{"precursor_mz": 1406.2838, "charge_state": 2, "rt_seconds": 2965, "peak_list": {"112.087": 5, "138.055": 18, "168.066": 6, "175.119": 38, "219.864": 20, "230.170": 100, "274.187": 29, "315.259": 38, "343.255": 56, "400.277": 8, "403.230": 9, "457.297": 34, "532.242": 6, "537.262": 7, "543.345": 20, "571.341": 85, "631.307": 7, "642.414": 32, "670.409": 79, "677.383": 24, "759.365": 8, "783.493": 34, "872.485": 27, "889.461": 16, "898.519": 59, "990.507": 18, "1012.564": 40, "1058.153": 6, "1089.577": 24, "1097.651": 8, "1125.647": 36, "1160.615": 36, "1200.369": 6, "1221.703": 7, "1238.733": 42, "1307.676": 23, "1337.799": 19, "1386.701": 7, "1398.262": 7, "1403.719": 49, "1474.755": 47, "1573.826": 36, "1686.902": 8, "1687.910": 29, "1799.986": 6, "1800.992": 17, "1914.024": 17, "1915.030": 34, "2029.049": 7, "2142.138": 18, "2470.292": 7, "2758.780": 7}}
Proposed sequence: (tmt)-INNVIDNLIVAPGTFEVQIEEVR
Posterior probability: 99%
Molecular formula: C123[13C]4H208N31[15N]O39
Bond coverage: 15 of 22
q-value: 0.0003
Taxon: Homo sapiens
Residues whose order the peaks leave open: P12-E16, V17-E20
Fragment assignments:
112.087: Imm-R-17
175.119: y1
230.170: tag ion
274.187: y2
315.259: a1
343.255: b1
403.230: y3
457.297: b2
532.242: PGTFE internal
543.345: a3
571.341: b3
631.307: PGTFEV internal
642.414: a4
670.409: b4
783.493: b5
872.485: y7
898.519: b6
1012.564: b7
1097.651: a8
1125.647: b8
1221.703: b9-17
1238.733: b9
1337.799: b10
1386.701: y12-17
1403.719: y12
1474.755: y13
1573.826: y14
1686.902: y15
1799.986: y16
1914.024: y17
1915.030: y17 isotope
2029.049: y18
2142.138: y19

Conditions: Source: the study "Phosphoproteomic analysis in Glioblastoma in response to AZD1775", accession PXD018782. The biological source of the sample is Homo sapiens. Protease for the digest: trypsin. These are HCD spectra.